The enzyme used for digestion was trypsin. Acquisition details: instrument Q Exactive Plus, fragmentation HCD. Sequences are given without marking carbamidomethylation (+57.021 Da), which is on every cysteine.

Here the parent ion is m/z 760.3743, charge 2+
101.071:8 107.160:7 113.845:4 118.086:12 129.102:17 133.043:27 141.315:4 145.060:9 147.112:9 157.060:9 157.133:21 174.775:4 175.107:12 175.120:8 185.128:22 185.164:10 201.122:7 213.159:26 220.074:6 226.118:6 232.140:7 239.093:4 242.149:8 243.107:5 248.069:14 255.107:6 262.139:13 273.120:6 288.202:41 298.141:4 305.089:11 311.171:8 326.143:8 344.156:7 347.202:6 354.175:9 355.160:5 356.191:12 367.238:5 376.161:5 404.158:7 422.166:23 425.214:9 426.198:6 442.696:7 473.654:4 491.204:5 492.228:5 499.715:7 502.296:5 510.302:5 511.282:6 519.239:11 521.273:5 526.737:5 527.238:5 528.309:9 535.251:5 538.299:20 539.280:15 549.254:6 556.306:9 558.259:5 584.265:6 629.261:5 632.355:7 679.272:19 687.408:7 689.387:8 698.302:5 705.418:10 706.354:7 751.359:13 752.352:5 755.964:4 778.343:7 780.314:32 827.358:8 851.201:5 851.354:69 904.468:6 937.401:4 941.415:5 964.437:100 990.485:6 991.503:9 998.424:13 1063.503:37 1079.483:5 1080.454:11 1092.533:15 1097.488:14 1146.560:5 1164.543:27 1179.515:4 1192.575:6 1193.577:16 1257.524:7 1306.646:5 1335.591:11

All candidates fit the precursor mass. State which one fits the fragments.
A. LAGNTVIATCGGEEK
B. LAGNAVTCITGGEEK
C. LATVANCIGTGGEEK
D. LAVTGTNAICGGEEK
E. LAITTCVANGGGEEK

A.

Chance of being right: 0.99
Fragment annotation:
147.112 → y_1+
519.239 → y_5+
679.272 → y_6+
780.314 → y_7+
851.354 → y_8+
964.437 → y_9+
1063.503 → y_10+
1164.543 → y_11+
185.128 → b_2+
242.149 → b_3+
356.191 → b_4+
556.306 → b_6+
129.102 → y_1-H2O+
538.299 → b_6-H2O+
539.280 → b_6-NH3+
157.133 → a_2+
528.309 → a_6+
751.359 → precursor-H2O++
243.107 → internal AGN
255.107 → internal GNT-H2O
273.120 → internal GNT
344.156 → internal AGNT
133.043 → C(cam) immonium
Likely co-fragmented peptide: NPQEAHTYGVCSGV [z=2] - y_1+ 118.086, y_2+ 175.107, y_3+ 262.139, y_4+ 422.166, b_7+ 778.343, b_9+ 998.424, b_11+ 1257.524